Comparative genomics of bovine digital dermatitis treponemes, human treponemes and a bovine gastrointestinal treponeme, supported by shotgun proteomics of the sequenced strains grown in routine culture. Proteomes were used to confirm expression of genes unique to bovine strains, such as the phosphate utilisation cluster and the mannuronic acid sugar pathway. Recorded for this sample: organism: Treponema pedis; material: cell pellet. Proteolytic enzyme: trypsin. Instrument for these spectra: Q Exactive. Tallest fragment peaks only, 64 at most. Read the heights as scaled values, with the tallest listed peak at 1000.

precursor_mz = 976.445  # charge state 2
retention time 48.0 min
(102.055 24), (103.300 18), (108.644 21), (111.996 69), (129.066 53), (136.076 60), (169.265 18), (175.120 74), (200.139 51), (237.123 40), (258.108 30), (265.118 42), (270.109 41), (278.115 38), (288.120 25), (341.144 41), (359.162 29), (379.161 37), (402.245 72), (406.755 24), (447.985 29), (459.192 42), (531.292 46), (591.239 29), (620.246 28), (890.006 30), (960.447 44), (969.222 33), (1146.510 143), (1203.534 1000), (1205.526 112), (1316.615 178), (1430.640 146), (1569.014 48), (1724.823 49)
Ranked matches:
1. AGETYNIGGENEWENIR (high)
PTMs: none | Molecular formula: C83H122N24O31 | Calculated mass: 1950.8708 Da | Intensity explained: 78% | Bonds covered: 11 of 16 | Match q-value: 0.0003 | Observed mass: 1950.875 Da | Order taken from the database: A1-G2, G9-E10, N11-W13, N15-I16
Interpreted peaks: 102.055 (imm. E), 129.066 (b2), 136.076 (imm. Y), 175.120 (y1), 237.123 (internal TY-CO), 258.108 (b3), 265.118 (internal TY), 270.109 (internal GET-H2O), 278.115 (internal YN), 288.120 (internal GET), 341.144 (b4-H2O), 359.162 (b4), 379.161 (internal TYN), 402.245 (y3), 531.292 (y4), 960.447 (y7), 1146.510 (y9), 1203.534 (y10), 1316.615 (y11), 1430.640 (y12)